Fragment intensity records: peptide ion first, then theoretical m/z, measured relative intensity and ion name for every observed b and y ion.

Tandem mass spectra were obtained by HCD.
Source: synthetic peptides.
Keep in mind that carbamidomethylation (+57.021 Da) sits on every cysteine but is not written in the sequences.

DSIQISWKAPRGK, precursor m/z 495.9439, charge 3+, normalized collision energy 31
147.113 20 y1
203.066 32 b2
204.134 2 y2
316.150 7 b3
328.714 4 y6 2+
360.235 1 y3
421.753 7 y7 2+
444.209 4 b4
457.288 21 y4
465.269 31 y8 2+
521.811 53 y9 2+
528.325 29 y5
557.293 3 b5
585.841 79 y10 2+
642.383 100 y11 2+
656.420 15 y6
842.500 7 y7
929.532 14 y8
1042.616 7 y9

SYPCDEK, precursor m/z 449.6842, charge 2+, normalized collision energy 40
147.113 67 y1
251.103 12 b2
276.155 79 y2
324.637 14 y5 2+
391.182 55 y3
551.213 100 y4
648.266 98 y5

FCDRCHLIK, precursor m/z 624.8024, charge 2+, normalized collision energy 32
147.113 28 y1
260.197 34 y2
308.106 3 b2
373.281 7 y3
413.739 6 y6 2+
423.133 2 b3
438.666 91 b6 2+
495.208 100 b7 2+
510.340 2 y4
551.268 7 y8 2+
551.750 25 b8 2+
670.370 1 y5
739.265 5 b5
826.472 3 y6
876.324 54 b6
941.499 4 y7
989.408 37 b7
1101.529 2 y8
1102.492 15 b8

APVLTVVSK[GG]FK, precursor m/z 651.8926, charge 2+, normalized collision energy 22
147.113 37 y1
169.097 14 b2
268.166 37 b3
294.181 14 y2
381.250 45 b4
482.297 23 b5
536.319 27 y3
567.848 16 y9 2+
581.366 26 b6
616.374 43 y10 2+
623.351 92 y4
680.434 33 b7
722.420 76 y5
821.488 68 y6
922.536 100 y7
1035.620 56 y8
1134.688 25 y9
1156.672 14 b10

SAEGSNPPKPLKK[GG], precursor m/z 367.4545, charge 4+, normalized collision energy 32
131.081 100 y1 2+
159.076 32 b2
261.156 12 y1
288.119 2 b3
300.197 2 y4 2+
364.245 2 y5 2+
389.251 11 y2
412.771 8 y6 2+
461.298 36 y7 2+
502.335 4 y3
561.835 6 y9 2+
590.346 4 y10 2+
599.388 42 y4
727.482 5 y5
824.535 14 y6
921.588 7 y7